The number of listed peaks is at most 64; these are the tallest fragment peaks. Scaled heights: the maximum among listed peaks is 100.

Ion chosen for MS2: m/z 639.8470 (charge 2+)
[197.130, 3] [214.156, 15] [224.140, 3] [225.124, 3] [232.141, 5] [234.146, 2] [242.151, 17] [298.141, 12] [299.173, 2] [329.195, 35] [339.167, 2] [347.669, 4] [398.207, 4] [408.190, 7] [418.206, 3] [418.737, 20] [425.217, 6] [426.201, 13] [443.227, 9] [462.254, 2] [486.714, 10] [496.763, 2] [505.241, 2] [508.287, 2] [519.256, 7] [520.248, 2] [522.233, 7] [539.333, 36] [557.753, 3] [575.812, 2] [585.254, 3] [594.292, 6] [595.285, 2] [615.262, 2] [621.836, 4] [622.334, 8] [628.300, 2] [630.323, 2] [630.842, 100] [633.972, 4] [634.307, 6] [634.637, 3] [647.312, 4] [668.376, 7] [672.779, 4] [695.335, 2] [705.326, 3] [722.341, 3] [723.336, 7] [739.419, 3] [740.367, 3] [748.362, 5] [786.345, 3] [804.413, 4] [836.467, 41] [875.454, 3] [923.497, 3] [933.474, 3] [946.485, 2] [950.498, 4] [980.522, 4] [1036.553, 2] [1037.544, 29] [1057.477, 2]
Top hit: QLGGSPAEPIPGR (prob. 0.99)
Modified residues: none
Chemical formula: C55H91N17O18
Calculated mass: 1277.6728 Da
Mass error: +5.2 ppm
From protein: Basal cell adhesion molecule (BCAM, P50895)
Taxon: Homo sapiens
Observed mass: 1277.679 Da
Order not fixed by the main ion series: P9-I10, G12-R13
Peak annotations: 214.156 a2, 224.140 b2-H2O, 225.124 b2-NH3, 232.141 y2, 242.151 b2, 298.141 internal-PAE, 299.173 b3, 329.195 y3, 339.167 b4-NH3, 418.737 y8²⁺, 425.217 b5-H2O, 426.201 b5-NH3, 443.227 b5, 462.254 y9²⁺, 539.333 y5, 575.812 y12²⁺, 594.292 b7-NH3, 630.842 precursor-H2O²⁺, 668.376 y6, 723.336 b8-NH3, 739.419 y7, 740.367 b8, 836.467 y8, 923.497 y9, 933.474 b10-NH3, 950.498 b10, 980.522 y10, 1037.544 y11

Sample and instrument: Taxonomy: Homo sapiens. Fragment ions were generated by HCD.